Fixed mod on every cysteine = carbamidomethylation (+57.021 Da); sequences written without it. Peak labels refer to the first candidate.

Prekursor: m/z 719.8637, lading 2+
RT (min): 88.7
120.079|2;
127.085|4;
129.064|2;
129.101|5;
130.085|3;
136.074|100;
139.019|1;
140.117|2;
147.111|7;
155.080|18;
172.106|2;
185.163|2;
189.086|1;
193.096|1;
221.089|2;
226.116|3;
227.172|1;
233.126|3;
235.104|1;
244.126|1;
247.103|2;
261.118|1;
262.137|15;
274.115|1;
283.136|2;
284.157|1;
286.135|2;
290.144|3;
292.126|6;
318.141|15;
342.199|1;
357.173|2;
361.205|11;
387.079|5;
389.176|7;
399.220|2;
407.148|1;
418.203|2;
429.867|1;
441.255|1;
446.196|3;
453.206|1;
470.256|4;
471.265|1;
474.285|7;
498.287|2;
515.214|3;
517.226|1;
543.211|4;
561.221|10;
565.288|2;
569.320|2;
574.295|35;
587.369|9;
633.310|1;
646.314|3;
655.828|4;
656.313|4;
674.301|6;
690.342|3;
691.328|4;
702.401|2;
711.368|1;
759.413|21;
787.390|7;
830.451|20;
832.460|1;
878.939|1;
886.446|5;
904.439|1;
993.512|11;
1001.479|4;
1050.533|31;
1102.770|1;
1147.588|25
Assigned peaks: {"147.111": "y1", "262.137": "y2", "361.205": "y3", "474.285": "y4", "587.369": "y5", "702.401": "y6", "759.413": "y7", "830.451": "y8", "993.512": "y9", "1050.533": "y10", "1147.588": "y11", "574.295": "y11++", "655.828": "y12++", "129.064": "b2", "292.126": "b3", "389.176": "b4", "446.196": "b5", "129.101": "y1-H2O", "130.085": "y1-NH3", "244.126": "y2-H2O", "565.288": "y11-H2O++", "274.115": "b3-H2O", "418.203": "a5", "127.085": "int. PG-CO", "155.080": "int. PG", "193.096": "int. GY-CO", "221.089": "int. GY", "227.172": "int. LL", "233.126": "int. YP-CO", "235.104": "int. AY", "261.118": "int. YP", "286.135": "int. GDL", "318.141": "int. YPG", "342.199": "int. DLL", "357.173": "int. AGDL", "399.220": "int. GDLL", "407.148": "int. YAGD", "561.221": "int. PGYAGD", "136.074": "imm(Y)"}
Likeliest peptide: GAYPGYAGDLLVDK (confidence 0.99)
PTMs: none | Chemical formula: C66H99N15O21 | Cleavages seen: 12 of 13 | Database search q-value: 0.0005 | Observed mass: 1437.713 Da

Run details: Recorded for this sample: organism: Nicotiana benthamiana. Proteins were digested with trypsin. Recorded with HCD fragmentation (instrument: Orbitrap Exploris 480).